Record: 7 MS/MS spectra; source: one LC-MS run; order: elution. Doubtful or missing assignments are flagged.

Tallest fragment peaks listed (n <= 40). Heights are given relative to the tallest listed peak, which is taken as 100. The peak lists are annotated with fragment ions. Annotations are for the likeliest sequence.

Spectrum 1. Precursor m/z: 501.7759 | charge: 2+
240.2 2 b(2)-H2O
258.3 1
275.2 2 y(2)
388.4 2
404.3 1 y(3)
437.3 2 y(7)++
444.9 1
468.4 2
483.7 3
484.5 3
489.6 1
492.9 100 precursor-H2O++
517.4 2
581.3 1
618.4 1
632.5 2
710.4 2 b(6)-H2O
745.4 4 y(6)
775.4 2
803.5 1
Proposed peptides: {"EKLDIEQK": "secure"}
Theoretical neutral mass: 1001.5393 Da
Error: -2.1 ppm
Cleavages seen: 4 of 7

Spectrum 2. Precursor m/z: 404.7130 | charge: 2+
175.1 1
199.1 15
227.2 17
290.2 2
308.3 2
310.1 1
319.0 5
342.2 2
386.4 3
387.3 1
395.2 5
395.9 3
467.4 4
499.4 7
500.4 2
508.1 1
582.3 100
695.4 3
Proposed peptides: no reliable match

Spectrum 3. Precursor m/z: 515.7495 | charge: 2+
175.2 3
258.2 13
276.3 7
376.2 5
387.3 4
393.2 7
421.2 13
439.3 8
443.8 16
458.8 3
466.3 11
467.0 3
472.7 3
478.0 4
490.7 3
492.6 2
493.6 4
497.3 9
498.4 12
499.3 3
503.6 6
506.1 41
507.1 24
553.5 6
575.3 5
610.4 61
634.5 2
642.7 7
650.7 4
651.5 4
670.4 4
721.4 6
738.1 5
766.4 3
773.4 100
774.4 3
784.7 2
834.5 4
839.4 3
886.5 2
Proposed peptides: unassigned

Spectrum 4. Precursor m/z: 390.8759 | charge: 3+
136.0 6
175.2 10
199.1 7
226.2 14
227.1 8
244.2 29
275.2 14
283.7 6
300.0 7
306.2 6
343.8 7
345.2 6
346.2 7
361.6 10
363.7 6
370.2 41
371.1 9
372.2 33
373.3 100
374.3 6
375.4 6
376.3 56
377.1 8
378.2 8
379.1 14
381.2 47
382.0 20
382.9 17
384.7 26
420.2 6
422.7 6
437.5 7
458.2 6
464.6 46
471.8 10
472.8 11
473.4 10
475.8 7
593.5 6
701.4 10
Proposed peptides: not identified

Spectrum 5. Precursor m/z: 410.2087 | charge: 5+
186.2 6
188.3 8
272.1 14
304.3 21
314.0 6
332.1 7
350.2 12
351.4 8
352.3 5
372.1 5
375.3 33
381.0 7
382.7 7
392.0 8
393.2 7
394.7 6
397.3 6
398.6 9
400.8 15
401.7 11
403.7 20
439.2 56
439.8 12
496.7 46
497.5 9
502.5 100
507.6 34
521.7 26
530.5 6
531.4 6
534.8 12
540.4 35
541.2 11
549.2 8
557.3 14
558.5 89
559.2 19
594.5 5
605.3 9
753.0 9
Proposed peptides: unidentified

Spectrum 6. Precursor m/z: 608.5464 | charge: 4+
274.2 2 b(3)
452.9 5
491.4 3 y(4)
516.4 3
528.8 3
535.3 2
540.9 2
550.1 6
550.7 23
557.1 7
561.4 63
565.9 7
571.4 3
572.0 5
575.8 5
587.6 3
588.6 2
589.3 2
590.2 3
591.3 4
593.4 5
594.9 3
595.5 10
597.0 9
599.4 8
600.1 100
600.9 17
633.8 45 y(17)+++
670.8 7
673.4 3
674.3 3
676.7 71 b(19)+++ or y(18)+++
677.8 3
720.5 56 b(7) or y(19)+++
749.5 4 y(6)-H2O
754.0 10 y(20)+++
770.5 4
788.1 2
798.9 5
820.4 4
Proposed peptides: {"DGTMEVSQIDHSAVGHYISTKR": "probable"}
Theoretical neutral mass: 2430.1598 Da
Error: -1.3 ppm
Cleavages seen: 4 of 21

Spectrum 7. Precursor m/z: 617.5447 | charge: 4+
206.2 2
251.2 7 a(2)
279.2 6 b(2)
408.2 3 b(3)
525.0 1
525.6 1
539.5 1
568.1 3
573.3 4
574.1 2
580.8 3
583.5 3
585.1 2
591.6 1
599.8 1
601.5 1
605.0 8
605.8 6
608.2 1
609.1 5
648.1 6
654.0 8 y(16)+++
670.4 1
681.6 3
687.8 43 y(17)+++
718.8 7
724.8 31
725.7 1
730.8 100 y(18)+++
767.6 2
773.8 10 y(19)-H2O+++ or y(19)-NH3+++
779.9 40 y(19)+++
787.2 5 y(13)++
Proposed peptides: {"MFETEEKPNTDSPVWEKPFR": "probable"}
Theoretical neutral mass: 2466.1526 Da
Error: -1.2 ppm
Cleavages seen: 5 of 19

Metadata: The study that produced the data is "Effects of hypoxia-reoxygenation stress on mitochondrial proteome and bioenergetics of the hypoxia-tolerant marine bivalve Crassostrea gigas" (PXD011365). Sample: Magallana gigas. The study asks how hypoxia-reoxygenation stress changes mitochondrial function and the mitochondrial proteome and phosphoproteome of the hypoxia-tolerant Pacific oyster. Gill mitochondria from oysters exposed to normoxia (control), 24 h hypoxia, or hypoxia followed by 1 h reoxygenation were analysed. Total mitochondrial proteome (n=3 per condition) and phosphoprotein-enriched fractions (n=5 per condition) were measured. The sample: material: gill mitochondria. The peptides result from digestion with trypsin. Precursors were fragmented using CID. Expect fragment mass errors of up to 0.5 m/z.